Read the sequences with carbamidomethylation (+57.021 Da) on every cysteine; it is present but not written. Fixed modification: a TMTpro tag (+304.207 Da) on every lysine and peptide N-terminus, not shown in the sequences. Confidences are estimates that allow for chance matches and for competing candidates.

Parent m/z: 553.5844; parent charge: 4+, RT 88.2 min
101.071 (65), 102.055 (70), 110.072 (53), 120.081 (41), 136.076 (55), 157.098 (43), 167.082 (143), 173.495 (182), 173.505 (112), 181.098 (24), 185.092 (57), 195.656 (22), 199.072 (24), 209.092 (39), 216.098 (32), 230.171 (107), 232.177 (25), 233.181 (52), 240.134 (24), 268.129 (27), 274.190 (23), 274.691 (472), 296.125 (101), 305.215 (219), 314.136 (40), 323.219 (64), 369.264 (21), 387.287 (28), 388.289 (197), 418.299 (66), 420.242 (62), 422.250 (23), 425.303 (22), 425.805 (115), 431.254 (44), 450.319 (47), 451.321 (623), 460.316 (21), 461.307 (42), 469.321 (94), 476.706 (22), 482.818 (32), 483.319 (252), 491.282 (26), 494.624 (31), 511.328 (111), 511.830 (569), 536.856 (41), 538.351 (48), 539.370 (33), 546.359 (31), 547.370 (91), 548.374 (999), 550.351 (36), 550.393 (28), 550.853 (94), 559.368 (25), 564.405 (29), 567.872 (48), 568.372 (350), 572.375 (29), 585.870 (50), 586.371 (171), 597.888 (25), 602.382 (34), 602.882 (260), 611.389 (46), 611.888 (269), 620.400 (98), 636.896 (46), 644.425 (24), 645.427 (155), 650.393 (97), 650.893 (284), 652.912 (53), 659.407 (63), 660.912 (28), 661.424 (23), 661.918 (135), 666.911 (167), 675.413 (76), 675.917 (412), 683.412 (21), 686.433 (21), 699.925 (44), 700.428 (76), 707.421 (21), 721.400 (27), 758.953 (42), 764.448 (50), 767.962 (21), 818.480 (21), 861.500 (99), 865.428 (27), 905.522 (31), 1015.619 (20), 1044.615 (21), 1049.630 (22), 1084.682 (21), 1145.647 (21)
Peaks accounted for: y1 (451.321), y2 (548.374), y2^2 (274.691), y4 (764.448), y5 (861.500), y5^2 (431.254), b1 (418.299), b2^2 (425.805), b3^2 (483.319), b4^2 (511.830), b5^2 (568.372), b6^2 (611.888), b7^2 (675.917), b9^2 (767.962), y3-18 (659.407), y5-18^2 (422.250), b5-18^2 (559.368), b6-18^2 (602.882), b7-18^2 (666.911), b9-18^2 (758.953), internal-PS-28 (157.098), internal-PS-18 (167.082), internal-PS (185.092), internal-SQ (216.098), internal-PSE-18 (296.125), internal-PSE (314.136), imm Q (101.071), imm E (102.055), cleaved tag (305.215)
Best match: LKDGLSQPSEPK (99%)
Molecular formula: C80[13C]21H170N18[15N]6O29; Precursor error: -0.3 ppm; Matched intensity: 59%; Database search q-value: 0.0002; Protein: Nucleolar RNA helicase 2 (Ddx21, Q9JIK5); Position in protein: 221-232; Precursor neutral mass: 2210.308 Da

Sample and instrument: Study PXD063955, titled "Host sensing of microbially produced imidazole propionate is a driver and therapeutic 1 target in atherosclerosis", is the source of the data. Organism of origin: Mus musculus. Enzyme: trypsin. How were the spectra acquired? On Orbitrap Fusion, using HCD.